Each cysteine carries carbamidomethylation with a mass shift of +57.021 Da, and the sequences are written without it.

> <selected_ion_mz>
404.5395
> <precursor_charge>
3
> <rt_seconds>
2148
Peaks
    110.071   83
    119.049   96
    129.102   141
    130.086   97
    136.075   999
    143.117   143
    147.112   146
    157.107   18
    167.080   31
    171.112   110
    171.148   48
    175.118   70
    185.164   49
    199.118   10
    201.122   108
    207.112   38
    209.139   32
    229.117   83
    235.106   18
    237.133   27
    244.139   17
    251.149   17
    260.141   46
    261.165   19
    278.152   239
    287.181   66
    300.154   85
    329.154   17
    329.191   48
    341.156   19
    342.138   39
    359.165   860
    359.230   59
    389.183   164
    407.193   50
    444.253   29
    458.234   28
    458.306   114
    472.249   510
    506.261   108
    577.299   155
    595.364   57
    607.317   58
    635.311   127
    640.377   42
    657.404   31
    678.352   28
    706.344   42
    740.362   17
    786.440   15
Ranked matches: {"RSDLYAVEMK": 0.99}
Modifications: none | Theoretical neutral mass: 1210.6016 Da | Precursor error: -4.1 ppm | Explained intensity: 82% | Backbone bonds with an ion: 8 of 9 | Stretches of unproven order: R1-S2
Peak annotations: 147.112 y1; 278.152 y2; 407.193 y3; 506.261 y4; 577.299 y5; 740.362 y6; 244.139 b2; 359.165 b3; 472.249 b4; 635.311 b5; 706.344 b6; 129.102 y1-18; 130.086 y1-17; 260.141 y2-18; 389.183 y3-18; 341.156 b3-18; 342.138 b3-17; 444.253 a4; 607.317 a5; 678.352 a6; 143.117 int AV-28; 171.112 int AV; 201.122 int DL-28; 207.112 int YA-28; 229.117 int DL; 235.106 int YA; 300.154 int AVE; 136.075 imm. Y

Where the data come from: In terms of species, the sample is from Homo sapiens. Digested with trypsin. Peptides were fragmented with HCD.